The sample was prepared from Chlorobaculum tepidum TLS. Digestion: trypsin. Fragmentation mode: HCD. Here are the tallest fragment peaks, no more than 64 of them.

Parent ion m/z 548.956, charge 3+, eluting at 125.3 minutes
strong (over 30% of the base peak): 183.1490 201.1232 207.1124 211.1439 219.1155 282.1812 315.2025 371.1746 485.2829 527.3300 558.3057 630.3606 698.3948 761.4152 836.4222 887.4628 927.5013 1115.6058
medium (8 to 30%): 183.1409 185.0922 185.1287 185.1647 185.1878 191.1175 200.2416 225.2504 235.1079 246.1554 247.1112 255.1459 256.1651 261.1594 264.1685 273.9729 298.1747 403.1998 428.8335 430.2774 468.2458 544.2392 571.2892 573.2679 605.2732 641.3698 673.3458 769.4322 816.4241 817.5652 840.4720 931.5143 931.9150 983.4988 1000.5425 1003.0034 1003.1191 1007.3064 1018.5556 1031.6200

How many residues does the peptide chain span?
Peptide length = 17 residues.

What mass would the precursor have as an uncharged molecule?
Result 1643.846 Da; calc: (m/z − 1.00728) × 3.

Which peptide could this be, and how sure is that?
- FSPAMAISAAGNPALAR - 99%

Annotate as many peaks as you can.
207.1124 is a2, 235.1079 is b2, 246.1554 is y2, 256.1651 is internal ALA, 264.1685 is y5++, 282.1812 is internal PAL, 371.1746 is internal PAMA, 403.1998 is b4, 430.2774 is y4, 527.3300 is y5, 571.2892 is internal PAMAIS, 605.2732 is b6, 641.3698 is y6, 698.3948 is y7, 769.4322 is y8, 840.4720 is y9, 927.5013 is y10

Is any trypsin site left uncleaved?
Missed cleavages: none.